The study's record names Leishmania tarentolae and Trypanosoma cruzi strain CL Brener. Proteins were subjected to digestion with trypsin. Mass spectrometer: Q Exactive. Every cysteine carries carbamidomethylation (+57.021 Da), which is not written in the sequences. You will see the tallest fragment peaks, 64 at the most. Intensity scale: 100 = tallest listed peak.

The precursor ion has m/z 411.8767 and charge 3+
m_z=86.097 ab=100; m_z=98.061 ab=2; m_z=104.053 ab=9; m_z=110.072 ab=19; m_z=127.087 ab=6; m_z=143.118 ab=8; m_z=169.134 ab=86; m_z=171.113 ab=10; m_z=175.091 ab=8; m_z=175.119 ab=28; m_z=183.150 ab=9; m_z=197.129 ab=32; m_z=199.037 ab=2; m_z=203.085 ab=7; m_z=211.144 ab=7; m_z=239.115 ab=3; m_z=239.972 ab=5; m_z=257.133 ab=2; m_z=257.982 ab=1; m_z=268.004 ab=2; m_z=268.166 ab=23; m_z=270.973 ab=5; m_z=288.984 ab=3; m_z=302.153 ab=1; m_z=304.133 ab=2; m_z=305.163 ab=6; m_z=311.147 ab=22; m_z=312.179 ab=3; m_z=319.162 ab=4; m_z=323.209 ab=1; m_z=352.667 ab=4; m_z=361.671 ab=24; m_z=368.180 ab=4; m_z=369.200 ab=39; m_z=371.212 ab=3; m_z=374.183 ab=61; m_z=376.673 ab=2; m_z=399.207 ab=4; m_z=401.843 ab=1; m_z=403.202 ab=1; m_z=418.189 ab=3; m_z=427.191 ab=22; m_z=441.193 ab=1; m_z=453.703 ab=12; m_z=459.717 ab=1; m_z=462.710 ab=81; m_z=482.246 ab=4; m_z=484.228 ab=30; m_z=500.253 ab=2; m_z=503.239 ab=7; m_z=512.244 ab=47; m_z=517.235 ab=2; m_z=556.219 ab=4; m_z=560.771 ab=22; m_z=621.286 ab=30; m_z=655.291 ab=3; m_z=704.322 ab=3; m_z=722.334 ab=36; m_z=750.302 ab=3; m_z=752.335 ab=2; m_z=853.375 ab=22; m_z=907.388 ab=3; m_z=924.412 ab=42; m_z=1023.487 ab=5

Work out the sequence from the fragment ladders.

The neutral mass is 1232.608 Da for the 3+ precursor at m/z 411.8767.

y ions, from the C-terminus, starting at water plus a proton (19.018):
y1 175.119: +156.101 = R
y2 312.179: +137.060 = H
y3 369.200: +57.021 = G
y4 484.228: +115.028 = D
y5 621.286: +137.058 = H
y6 722.334: +101.048 = T
y7 853.375: +131.041 = M
y8 924.412: +71.037 = A
y9 1023.487: +99.075 = V
Beyond the last y ion, up to the whole peptide (MH+): 210.13 = a mass that would fit L/I + P

Reading, N- to C-terminus: [gap 210.13]VAMTHDGHR (unresolved stretches are given as masses).

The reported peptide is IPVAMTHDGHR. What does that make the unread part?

Gap 210.13 -> IP (210.137)
Total: 1232.608 Da calculated, 1232.608 Da from the precursor.

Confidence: 99%
Fragment ions: imm L/I 86.097, int(PV-28) 169.134, y8^2 462.710, y10^3 374.183, y9^2 512.244, y8 924.412, y3 369.200, y6 722.334, int(PV) 197.129, y5 621.286, y4 484.228, y1 175.119, y6^2 361.671, int(PVA) 268.166, y10^2 560.771, y7 853.375, y5^2 311.147, y7^2 427.191, imm H 110.072, y8-18^2 453.703, int(VA) 171.113, a2 183.150, imm M 104.053, int(AM-28) 175.091, int(VA-28) 143.118, y9-18^2 503.239, int(AM) 203.085, b2 211.144, y9 1023.487, y6-18^2 352.667, int(PVAM) 399.207, y7-18^2 418.189, y8-17 907.388, y6-18 704.322, int(TH) 239.115, y2 312.179, int(AMT) 304.133, int(PVAMT) 500.253, int(AMTH) 441.193, int(VAM) 302.153, int(VAMT) 403.202